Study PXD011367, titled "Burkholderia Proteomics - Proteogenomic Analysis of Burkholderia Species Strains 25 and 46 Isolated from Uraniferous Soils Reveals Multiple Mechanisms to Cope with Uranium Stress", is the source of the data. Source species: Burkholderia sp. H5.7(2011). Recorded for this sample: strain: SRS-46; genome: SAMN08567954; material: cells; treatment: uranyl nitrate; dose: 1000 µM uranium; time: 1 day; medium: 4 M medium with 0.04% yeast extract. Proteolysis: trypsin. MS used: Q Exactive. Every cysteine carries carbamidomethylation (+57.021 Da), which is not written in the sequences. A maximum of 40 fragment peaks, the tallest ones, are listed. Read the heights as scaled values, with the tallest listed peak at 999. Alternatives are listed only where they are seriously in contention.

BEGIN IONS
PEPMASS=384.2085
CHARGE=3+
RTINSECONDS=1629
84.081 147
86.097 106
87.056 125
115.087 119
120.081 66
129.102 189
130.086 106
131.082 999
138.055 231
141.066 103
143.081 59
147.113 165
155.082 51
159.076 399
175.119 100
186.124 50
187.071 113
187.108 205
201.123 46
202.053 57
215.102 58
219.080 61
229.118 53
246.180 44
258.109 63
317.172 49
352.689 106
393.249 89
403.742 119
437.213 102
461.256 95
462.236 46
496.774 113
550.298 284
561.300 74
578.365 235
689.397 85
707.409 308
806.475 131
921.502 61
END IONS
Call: SAADVEGKFVK - 0.99
Mods: none
Chemical formula: C51H83N13O17
Theoretical neutral mass: 1149.6030 Da
Mass error: +0.6 ppm
Share of listed intensity explained: 76%
Bonds covered: 8 of 10
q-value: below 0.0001
Measured neutral mass: 1149.604 Da
Peak annotations: 84.08 -> imm K-NH3, 115.09 -> internal AA-CO, 120.08 -> imm F, 129.10 -> y1-H2O, 130.09 -> y1-NH3, 131.08 -> a2, 141.07 -> b2-H2O, 143.08 -> internal AA, 147.11 -> y1, 159.08 -> b2, 186.12 -> internal GK, 187.07 -> internal AD, 187.11 -> internal DV-CO, 201.12 -> internal VE-CO, 215.10 -> internal DV, 229.12 -> internal VE, 246.18 -> y2, 258.11 -> internal AAD, 393.25 -> y3, 403.74 -> y7++, 461.26 -> y8++, 462.24 -> internal EGKF, 496.77 -> y9++, 578.37 -> y5, 689.40 -> y6-H2O, 707.41 -> y6, 806.48 -> y7, 921.50 -> y8